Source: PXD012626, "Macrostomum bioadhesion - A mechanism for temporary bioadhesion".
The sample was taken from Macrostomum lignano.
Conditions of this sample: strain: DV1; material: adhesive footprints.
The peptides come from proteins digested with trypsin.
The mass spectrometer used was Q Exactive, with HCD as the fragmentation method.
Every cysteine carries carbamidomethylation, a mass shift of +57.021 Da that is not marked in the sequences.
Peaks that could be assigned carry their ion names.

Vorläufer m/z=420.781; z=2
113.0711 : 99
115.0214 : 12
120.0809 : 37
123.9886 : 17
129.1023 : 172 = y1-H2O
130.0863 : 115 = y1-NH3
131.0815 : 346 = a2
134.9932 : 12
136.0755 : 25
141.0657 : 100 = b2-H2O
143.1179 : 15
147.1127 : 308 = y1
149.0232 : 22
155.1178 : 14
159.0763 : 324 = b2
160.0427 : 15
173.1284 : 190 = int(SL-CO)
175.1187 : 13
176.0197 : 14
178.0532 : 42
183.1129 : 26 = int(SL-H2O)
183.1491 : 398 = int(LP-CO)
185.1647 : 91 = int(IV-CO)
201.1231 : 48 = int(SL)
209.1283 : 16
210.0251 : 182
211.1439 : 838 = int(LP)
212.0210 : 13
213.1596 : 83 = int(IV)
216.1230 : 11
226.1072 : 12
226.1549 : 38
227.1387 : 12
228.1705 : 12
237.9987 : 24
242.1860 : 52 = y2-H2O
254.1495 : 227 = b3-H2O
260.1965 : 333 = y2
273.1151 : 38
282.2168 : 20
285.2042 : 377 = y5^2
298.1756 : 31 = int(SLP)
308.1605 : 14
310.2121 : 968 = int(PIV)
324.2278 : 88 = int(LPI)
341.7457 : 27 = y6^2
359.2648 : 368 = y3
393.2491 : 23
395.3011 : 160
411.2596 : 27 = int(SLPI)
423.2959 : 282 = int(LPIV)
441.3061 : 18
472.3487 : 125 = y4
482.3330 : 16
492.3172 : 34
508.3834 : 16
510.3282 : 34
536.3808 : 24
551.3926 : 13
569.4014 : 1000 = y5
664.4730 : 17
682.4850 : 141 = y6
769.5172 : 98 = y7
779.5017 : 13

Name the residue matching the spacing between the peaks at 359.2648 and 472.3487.
The gap is 113.0839, which matches leucine or isoleucine (L/I), residue mass 113.0841.

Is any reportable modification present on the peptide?
No modifications to list.

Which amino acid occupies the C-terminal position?
Lysine (K).

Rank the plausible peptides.
ASLPIVIK
How sure: near certain, 99%

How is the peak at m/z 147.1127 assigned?
At m/z 147.1127: y1, corresponding to the last residue (K), charge 1+.

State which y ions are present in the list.
y1, y2, y3, y4, y5, y6 and y7.

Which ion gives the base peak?
m/z 569.4014 corresponds to y5, i.e. the last 5 residues (PIVIK), charge 1+.